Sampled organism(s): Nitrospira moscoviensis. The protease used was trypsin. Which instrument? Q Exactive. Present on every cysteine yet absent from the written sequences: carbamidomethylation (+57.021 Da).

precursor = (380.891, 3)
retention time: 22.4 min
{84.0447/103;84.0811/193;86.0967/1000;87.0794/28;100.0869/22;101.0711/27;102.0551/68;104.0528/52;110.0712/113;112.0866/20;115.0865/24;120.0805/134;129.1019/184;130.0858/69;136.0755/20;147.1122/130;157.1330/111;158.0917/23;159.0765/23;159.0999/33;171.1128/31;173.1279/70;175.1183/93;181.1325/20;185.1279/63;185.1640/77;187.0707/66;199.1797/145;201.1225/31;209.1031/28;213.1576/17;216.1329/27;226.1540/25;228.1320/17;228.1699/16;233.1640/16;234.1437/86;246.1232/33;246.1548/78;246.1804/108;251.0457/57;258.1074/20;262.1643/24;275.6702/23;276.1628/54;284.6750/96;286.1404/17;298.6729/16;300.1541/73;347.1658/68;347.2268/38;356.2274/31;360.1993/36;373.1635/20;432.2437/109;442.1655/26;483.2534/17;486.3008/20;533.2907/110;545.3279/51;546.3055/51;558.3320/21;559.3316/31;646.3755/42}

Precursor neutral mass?
Using (m/z − 1.00728) × 3, the mass is 1139.651 Da.

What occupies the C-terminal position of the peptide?
Lysine, symbol K.

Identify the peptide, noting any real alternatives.
PKQELLGEVK (0.99)

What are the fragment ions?
Imm-L/I: 86.10
Imm-K-NH3: 84.08
y1-H2O: 129.10
y1: 147.11
y4: 432.24
y2: 246.18
Imm-E-H2O: 84.04
int. LGE: 300.15
y1-NH3: 130.09
Imm-E: 102.06
y5: 545.33
Imm-Q: 101.07
b2: 226.15
int. GEV: 286.14
b4: 483.25
y2-H2O: 228.17
b5++: 298.67

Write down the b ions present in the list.
b2, b4 and b5.

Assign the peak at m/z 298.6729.
What appears at m/z 298.6729 is b5++, namely the first 5 residues (PKQEL), charge 2+.

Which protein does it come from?
RNA polymerase sigma factor SigA (rpoD, A0A0K2G9K6), residues 2 to 11.

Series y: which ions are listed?
y1, y2, y4 and y5.